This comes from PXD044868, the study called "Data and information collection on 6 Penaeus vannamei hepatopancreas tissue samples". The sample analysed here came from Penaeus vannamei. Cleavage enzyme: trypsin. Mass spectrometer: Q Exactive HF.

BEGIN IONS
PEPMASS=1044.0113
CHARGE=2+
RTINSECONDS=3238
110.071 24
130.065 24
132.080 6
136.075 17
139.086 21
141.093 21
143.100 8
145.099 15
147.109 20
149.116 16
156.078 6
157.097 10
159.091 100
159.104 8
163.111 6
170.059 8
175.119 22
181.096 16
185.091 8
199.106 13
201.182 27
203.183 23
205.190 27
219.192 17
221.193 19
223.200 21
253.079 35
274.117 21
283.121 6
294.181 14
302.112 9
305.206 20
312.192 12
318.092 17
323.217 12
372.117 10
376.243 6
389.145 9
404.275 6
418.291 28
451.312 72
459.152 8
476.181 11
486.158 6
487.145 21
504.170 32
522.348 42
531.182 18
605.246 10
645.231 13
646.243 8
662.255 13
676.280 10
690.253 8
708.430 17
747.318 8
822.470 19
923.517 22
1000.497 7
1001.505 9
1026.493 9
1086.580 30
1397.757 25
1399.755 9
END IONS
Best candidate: WSDDWPTIYTNWAK[iTRAQ8plex] (near certain, 99%)
Modifications: an iTRAQ 8-plex tag on K14
Formula: C92[13C]7H135N22[15N]O27
Precursor mass error: -1.1 ppm
Cleavages seen: 10 of 13
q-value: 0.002
Source protein: Putative macrophage mannose receptor 1-like (C7M84_018273, A0A423SHW6)
Species: Penaeus vannamei
Neutral mass: 2086.008 Da
Identified fragments: {"451.312": "y1+", "522.348": "y2+", "708.430": "y3+", "822.470": "y4+", "923.517": "y5+", "1086.580": "y6+", "1397.757": "y9+", "274.117": "b2+", "389.145": "b3+", "504.170": "b4+", "690.253": "b5+", "486.158": "b4-H2O+", "662.255": "a5+", "294.181": "int(PTI-H2O)", "312.192": "int(PTI)", "318.092": "int(SDD)", "136.075": "imm. Y", "159.091": "imm. W"}